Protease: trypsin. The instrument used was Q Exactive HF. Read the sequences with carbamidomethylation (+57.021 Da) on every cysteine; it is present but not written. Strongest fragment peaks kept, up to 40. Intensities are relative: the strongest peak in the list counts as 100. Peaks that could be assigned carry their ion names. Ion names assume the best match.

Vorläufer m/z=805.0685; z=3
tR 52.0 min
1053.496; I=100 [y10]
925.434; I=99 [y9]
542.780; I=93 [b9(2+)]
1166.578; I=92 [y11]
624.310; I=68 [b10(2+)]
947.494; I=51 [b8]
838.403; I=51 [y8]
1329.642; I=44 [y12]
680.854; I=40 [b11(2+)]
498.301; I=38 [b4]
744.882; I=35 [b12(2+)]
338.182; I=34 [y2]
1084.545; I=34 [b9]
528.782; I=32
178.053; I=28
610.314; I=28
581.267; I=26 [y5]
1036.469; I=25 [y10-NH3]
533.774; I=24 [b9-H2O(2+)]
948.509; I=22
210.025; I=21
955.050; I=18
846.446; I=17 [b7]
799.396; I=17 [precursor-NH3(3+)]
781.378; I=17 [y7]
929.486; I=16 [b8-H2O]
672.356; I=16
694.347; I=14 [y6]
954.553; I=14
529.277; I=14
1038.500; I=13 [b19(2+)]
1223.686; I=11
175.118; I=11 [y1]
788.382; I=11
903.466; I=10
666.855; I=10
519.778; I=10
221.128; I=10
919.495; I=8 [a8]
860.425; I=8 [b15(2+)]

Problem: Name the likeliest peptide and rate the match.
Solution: RLIDQYGTHYLQSGSLGGEYR
ID confidence: high, 99%

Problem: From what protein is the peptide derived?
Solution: Complement component C7 (C7, P10643), residues 294 to 314.

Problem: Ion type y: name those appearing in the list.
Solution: y1, y2, y5, y6, y7, y8, y9, y10, y11 and y12.

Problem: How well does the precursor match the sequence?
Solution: The theoretical m/z is 805.0680, which gives an error of +0.6 ppm.